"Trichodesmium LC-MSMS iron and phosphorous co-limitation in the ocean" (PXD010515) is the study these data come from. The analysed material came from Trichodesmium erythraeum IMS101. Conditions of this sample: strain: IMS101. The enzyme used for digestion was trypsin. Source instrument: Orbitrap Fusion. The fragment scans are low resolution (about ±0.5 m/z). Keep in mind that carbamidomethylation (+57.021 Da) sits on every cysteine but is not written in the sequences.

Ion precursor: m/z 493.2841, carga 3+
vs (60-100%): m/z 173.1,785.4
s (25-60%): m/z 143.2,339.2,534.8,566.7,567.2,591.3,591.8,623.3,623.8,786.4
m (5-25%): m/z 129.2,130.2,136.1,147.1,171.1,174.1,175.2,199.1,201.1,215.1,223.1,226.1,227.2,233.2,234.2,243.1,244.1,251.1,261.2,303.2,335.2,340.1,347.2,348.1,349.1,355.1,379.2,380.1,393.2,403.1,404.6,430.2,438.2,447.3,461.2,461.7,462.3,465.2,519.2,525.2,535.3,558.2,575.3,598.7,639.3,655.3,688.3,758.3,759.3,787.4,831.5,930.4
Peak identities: 147.1 -> y1; 261.2 -> y2; 348.1 -> y3; 447.3 -> y4; 575.3 -> y5; 688.3 -> y6; 785.4 -> y7; 393.2 -> y7++; 461.7 -> y8++; 639.3 -> y11++; 201.1 -> b2; 347.2 -> b6++; 243.1 -> y2-H2O; 430.2 -> y4-NH3; 558.2 -> y5-NH3; 173.1 -> a2; 786.4 -> y7 isotope
Matches:
  SLLELHPLQVSNK - very strong
Modified residues: none; Calculated mass: 1476.8300 Da; Backbone bonds with an ion: 9 of 12; Organism: Trichodesmium erythraeum; Stretches of unproven order: S1-L2, L3-L5